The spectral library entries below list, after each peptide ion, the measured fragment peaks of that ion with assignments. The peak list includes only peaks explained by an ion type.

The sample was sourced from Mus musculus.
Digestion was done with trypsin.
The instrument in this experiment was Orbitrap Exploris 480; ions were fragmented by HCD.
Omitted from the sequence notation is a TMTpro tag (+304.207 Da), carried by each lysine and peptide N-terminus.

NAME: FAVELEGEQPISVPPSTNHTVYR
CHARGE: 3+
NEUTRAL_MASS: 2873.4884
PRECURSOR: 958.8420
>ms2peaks
101.072; 6 = Q immonium
102.056; 10 = E immonium
110.072; 3 = H immonium
159.077; 3 = int(EG-CO)
169.061; 3 = int(EG-H2O)
175.120; 5 = y1+
183.150; 19 = int(PI-CO)
187.072; 14 = int(EG)
211.145; 8 = int(PI)
243.135; 8 = int(EL)
280.166; 28 = int(PIS-H2O)
298.104; 6 = int(EGE-H2O)
298.177; 11 = int(PIS)
300.156; 4 = int(AVE)
315.131; 5 = int(GEQ)
316.115; 3 = int(EGE)
338.183; 4 = y2+
424.289; 3 = a1+
452.284; 14 = b1+
489.245; 3 = y8++
523.322; 23 = b2+
537.772; 14 = y9++
538.300; 4 = y4+
586.299; 35 = y10++
594.396; 4 = a3+
622.391; 35 = b3+
634.297; 3 = int(PPSTNH)
675.360; 5 = y5+
723.439; 3 = a4+
751.434; 76 = b4+
789.403; 4 = y6+
836.523; 3 = a5+
864.519; 33 = b5+
890.451; 3 = y7+
977.484; 6 = y8+
993.562; 31 = b6+
1050.583; 13 = b7+
1074.537; 19 = y9+
1151.631; 4 = a8+
1153.579; 7 = y10-H2O+
1154.566; 12 = y10-NH3+
1171.590; 100 = y10+
1179.626; 22 = b8+
1270.658; 7 = y11+
1279.690; 3 = a9+
1307.685; 18 = b9+
1357.690; 15 = y12+
1470.776; 3 = y13+
1567.828; 13 = y14+
Chance of being right: 99%

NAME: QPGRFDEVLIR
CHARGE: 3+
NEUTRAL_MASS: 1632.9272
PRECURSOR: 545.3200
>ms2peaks
102.056; 8 = E immonium
112.088; 9 = R-NH3 immonium
120.081; 21 = F immonium
158.093; 13 = y1-NH3+
175.120; 100 = y1+
271.177; 19 = y2-NH3+
288.204; 11 = y2+
305.215; 17 = tag ion
384.261; 8 = y3-NH3+
401.288; 8 = y3+
433.274; 36 = b1+
500.357; 25 = y4+
503.278; 25 = b6++
567.800; 45 = b7++
592.827; 6 = y10-NH3++
601.340; 17 = y10++
611.390; 9 = y5-H2O+
617.335; 29 = b8++
629.400; 53 = y5+
673.875; 16 = b9++
702.323; 9 = int(PGRFDE)
744.429; 18 = y6+
891.497; 25 = y7+
1087.592; 12 = y9-NH3+
1184.647; 33 = y10-NH3+
Chance of being right: 99%